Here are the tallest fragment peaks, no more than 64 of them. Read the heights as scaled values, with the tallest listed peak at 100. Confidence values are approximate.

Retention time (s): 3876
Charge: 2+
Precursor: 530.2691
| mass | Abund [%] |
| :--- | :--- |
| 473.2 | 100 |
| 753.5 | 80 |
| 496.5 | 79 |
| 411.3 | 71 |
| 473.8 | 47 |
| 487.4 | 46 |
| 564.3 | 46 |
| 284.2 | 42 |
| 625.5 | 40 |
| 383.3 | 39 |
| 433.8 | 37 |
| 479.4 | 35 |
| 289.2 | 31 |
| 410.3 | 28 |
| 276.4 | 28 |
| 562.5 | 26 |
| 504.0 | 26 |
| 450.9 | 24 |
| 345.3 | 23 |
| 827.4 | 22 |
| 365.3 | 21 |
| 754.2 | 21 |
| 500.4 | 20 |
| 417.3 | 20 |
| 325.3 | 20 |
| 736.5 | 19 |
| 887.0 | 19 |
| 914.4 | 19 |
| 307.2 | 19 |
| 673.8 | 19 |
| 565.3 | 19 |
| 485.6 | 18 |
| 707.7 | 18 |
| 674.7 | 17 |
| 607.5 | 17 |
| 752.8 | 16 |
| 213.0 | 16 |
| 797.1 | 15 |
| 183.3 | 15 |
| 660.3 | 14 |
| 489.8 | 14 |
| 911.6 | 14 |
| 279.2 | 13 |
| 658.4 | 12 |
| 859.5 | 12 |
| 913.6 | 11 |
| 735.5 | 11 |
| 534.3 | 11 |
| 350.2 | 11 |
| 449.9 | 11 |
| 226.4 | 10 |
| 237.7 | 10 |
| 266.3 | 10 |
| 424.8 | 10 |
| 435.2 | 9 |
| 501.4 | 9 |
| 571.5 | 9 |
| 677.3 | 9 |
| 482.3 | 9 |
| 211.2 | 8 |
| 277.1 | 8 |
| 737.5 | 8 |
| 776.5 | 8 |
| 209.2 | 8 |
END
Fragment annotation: y2 +HK (284.2), y3 +V (383.3), y4 +I (496.5), y5 +E (625.5), y6 +Q (753.5), y7(2+) +F (450.9), b2 +(+27.99)-MF (307.2), b3 +Q (435.2), b4 +E (564.3), b6 +IV (776.5), b7 +H (913.6), y3-H2O (365.3), y6-H2O (735.5), y6-NH3 (736.5), b2-H2O (289.2), b3-H2O (417.3), b5-NH3 (660.3), a2 (279.2), b4 iso1 (565.3), y6-NH3 iso1 (737.5)
First choice: (+27.99)-MFQEIVHK [favoured]

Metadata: The sample was taken from Homo sapiens. Plasma immunodepleted of 14 abundant proteins (MARS-14), acetone precipitated, S-Trap trypsin digestion; nanoLC (125 min gradient, C18) on Orbitrap Elite, label-free quantification with MaxQuant. The sample: material: blood plasma, immunodepleted of 14 abundant proteins. Proteins were cut into peptides with trypsin. Acquisition details: instrument LTQ Orbitrap Elite, fragmentation CID. Fragment m/z values are accurate only to about 0.5.